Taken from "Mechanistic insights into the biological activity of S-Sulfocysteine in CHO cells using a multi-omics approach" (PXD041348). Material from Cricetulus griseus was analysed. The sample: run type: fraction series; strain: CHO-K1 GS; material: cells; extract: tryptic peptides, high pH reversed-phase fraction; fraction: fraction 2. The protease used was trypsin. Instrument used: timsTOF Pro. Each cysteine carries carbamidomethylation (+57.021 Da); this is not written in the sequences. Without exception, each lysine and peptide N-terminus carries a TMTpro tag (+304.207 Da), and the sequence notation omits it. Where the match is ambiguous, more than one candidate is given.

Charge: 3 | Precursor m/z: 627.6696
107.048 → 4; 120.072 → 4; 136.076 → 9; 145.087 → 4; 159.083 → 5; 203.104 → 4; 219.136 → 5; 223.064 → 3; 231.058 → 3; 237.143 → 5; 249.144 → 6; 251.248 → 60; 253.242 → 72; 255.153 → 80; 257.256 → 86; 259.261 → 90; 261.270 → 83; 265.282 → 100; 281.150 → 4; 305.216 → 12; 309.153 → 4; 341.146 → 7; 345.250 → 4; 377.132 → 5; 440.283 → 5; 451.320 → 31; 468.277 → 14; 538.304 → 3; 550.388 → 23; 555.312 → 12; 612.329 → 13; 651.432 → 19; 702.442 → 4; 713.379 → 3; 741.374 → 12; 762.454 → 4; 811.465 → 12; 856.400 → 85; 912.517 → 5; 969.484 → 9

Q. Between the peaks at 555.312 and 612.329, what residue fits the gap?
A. For a gap of 57.017, the match is glycine (G), with residue mass 57.021.

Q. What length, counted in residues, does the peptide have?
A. 11 residues in total.

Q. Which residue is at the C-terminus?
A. Lysine, i.e. K.

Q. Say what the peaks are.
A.
- 451.320: y1 +K
- 550.388: y2 +V
- 651.432: y3 +T
- 811.465: y4 +C
- 912.517: y5 +T
- 468.277: b1 +Y
- 555.312: b2 +S
- 612.329: b3 +G
- 741.374: b4 +E
- 856.400: b5 +D
- 969.484: b6 +L
- 440.283: a1
- 713.379: a4
- 136.076: imm Y
- 305.216: whole tag

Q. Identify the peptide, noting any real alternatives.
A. YSGEDLTCTVK (prob. 99%)